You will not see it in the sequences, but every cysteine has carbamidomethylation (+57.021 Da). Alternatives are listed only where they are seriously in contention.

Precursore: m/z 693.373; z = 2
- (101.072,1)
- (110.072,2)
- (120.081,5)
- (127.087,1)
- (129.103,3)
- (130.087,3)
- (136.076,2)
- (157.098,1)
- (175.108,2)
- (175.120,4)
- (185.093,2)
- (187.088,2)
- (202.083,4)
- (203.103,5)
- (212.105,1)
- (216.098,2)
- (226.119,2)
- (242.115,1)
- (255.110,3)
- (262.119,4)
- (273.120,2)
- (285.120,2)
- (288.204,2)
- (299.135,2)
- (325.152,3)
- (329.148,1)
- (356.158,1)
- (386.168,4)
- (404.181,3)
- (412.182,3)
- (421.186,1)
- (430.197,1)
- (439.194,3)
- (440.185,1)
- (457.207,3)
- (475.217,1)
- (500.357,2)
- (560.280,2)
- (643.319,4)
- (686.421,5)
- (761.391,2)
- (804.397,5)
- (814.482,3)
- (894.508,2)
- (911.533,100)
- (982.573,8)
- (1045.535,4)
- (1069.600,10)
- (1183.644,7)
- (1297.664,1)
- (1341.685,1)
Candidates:
1) TTNSAPQGELVLR, 0.99
Mods: none; Formula: C58H100N18O21; Calculated monoisotopic mass: 1384.7310 Da; Explained intensity: 75%; Observed mass: 1384.731 Da; Stretches of unproven order: G8-E9, L10-V11
Identified fragments: [(101.072, "immonium Q"), (175.108, "a2"), (175.120, "y1"), (185.093, "b2-H2O"), (202.083, "NS internal"), (203.103, "b2"), (216.098, "TN internal"), (226.119, "PQ internal"), (255.110, "NSA-H2O internal"), (273.120, "NSA internal"), (288.204, "y2"), (299.135, "b3-H2O"), (386.168, "b4-H2O"), (404.181, "b4"), (412.182, "PQGE internal"), (457.207, "b5-H2O"), (475.217, "b5"), (500.357, "y4"), (686.421, "y6"), (814.482, "y7"), (894.508, "y8-NH3"), (911.533, "y8"), (982.573, "y9"), (1069.600, "y10"), (1183.644, "y11")]

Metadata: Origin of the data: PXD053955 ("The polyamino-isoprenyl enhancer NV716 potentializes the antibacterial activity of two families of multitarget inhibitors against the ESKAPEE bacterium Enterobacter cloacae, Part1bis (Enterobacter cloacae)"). The material is from Enterobacter cloacae. Sample conditions: strain: ATCC 23355; material: cell lysate; extract: streptavidin enrichment of click-labelled proteins. The sample was digested using trypsin. Recorded on Q Exactive Plus. Where isotope peaks gave a fragment's charge, it was converted to its singly charged m/z.